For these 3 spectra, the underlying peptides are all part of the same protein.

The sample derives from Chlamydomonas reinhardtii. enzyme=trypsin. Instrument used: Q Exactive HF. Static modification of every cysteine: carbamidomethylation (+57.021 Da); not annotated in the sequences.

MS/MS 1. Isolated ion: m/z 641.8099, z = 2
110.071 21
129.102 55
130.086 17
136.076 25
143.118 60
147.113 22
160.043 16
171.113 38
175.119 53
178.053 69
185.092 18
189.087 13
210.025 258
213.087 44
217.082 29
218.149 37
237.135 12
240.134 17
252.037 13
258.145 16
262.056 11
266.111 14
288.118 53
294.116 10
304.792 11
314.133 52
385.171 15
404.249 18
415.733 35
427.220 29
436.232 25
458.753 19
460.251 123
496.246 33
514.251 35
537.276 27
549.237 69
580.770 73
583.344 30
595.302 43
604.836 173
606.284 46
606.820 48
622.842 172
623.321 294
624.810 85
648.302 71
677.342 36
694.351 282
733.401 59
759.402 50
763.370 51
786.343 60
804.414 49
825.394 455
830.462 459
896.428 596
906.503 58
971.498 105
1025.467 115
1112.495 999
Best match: AVSEAMAYGVER
Match confidence: 99%
Peak identities: 136.076 Imm-Y, 143.118 a2, 171.113 b2, 175.119 y1, 189.087 int. SE-CO, 217.082 int. SE, 240.134 b3-H2O, 258.145 b3, 288.118 int. SEA, 460.251 y4, 606.284 y11++, 694.351 y6, 825.394 y7, 896.428 y8, 1025.467 y9, 1112.495 y10

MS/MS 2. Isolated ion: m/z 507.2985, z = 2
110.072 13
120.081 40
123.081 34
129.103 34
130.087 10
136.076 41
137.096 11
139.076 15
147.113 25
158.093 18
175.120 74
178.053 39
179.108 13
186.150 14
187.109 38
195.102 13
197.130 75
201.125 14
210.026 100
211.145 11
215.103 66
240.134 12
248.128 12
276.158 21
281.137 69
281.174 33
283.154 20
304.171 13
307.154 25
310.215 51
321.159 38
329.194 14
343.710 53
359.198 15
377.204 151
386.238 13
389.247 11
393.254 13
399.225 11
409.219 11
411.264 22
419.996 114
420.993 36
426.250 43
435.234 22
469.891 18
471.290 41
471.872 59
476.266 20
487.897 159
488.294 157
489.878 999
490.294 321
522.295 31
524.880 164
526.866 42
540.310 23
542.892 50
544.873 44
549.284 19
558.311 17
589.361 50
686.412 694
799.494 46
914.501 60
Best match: VDIPVLTEK
Match confidence: 99%
Peak identities: 129.103 y1-H2O, 130.087 y1-NH3, 147.113 y1, 187.109 a2, 215.103 b2, 276.158 y2, 310.215 int. IPV, 343.710 y6++, 359.198 y3-H2O, 377.204 y3, 411.264 int. PVLT, 490.294 y4, 589.361 y5, 686.412 y6, 799.494 y7

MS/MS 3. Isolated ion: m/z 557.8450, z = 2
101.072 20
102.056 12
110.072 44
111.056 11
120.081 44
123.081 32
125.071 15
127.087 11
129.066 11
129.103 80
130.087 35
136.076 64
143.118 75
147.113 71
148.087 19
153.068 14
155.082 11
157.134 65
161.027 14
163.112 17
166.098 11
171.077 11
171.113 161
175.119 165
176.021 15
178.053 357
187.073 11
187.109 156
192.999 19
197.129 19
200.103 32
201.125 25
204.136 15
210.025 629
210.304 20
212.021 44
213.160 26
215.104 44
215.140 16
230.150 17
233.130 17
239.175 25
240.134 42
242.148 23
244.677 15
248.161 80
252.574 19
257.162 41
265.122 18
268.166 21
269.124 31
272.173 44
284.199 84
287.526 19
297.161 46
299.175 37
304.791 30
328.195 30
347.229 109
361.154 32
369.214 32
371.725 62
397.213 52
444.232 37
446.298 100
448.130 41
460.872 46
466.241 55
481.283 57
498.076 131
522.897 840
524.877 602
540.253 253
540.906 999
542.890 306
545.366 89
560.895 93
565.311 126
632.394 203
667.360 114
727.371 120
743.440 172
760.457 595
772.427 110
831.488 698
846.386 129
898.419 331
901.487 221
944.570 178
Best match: VALAQSVVVTK
Match confidence: 99%
Peak identities: 101.072 Imm-Q, 129.103 y1-H2O, 130.087 y1-NH3, 143.118 a2, 147.113 y1, 171.113 b2, 230.150 y2-H2O, 248.161 y2, 284.199 b3, 347.229 y3, 371.725 y7-H2O++, 446.298 y4, 545.366 y5, 632.394 y6, 760.457 y7, 831.488 y8, 944.570 y9

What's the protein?
Pyruvate kinase (CHLRE_05g234700v5, A0A2K3DST4).